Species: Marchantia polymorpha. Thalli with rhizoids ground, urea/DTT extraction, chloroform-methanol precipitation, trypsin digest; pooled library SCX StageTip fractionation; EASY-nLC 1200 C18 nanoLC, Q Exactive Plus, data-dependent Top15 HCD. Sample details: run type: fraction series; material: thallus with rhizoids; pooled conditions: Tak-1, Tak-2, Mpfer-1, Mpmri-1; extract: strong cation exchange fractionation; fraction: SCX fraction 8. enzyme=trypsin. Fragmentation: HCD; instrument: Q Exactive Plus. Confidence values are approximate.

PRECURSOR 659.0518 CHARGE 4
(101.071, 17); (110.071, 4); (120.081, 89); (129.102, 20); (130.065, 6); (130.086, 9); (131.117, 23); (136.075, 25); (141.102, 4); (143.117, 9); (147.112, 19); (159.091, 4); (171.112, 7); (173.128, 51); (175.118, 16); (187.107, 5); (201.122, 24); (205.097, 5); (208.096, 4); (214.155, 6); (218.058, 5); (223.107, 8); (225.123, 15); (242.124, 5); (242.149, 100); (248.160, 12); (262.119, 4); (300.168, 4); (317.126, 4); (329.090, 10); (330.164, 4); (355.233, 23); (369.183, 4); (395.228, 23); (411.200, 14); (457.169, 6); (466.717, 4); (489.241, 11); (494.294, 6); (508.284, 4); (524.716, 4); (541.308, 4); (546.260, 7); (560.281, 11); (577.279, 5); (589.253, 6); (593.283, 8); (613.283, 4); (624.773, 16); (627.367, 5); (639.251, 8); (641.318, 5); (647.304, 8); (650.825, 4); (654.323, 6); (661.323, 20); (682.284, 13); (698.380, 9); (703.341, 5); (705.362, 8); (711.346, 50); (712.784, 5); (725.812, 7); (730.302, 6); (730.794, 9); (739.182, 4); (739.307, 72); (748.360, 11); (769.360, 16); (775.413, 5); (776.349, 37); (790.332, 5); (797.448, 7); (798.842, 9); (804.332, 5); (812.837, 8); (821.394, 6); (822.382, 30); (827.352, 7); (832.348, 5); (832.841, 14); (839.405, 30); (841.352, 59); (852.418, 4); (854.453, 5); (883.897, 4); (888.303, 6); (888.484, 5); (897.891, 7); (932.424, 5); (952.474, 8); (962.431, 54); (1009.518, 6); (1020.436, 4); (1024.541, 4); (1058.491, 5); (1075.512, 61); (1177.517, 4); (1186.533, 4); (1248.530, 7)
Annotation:
101.071,immonium Q
110.071,immonium H
120.081,immonium F
129.102,y_1-H2O
130.086,y_1-NH3
143.117,int. GI-CO
147.112,y_1
171.112,int. GI
173.128,a_2
201.122,b_2
205.097,int. FG
214.155,int. LQ-CO
218.058,int. GC[+57.0215]
242.149,int. LQ
248.160,y_2
262.119,int. NF
317.126,int. GC[+57.0215]V
330.164,b_3
395.228,y_3
411.200,y_7-H2O++
494.294,y_4
589.253,b_10++
624.773,b_11++
654.323,y_5
682.284,b_12++
711.346,y_6
730.302,b_13-H2O++
730.794,b_13-NH3++
739.307,b_13++
748.360,b_7-H2O
804.332,b_14-NH3++
812.837,b_14++
821.394,y_7-H2O
822.382,y_7-NH3
832.348,b_15-H2O++
832.841,b_15-NH3++
839.405,y_7
841.352,b_15++
897.891,b_16++
1009.518,y_9
1248.530,b_11
Possible sequences:
1. TVEEGIHHC[+57.0215]NAN[+0.9840]NFGLQGC[+57.0215]VFTK, highly likely
2. TVEEGIHHC[+57.0215]NANN[+0.9840]FGLQGC[+57.0215]VFTK, less likely
The site of the modification is ambiguous.
Precursor error: -0.7 ppm | Intensity explained: 58% | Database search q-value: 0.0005 | Precursor neutral mass: 2632.178 Da | Order not fixed by the main ion series: T1-V2, E4-N10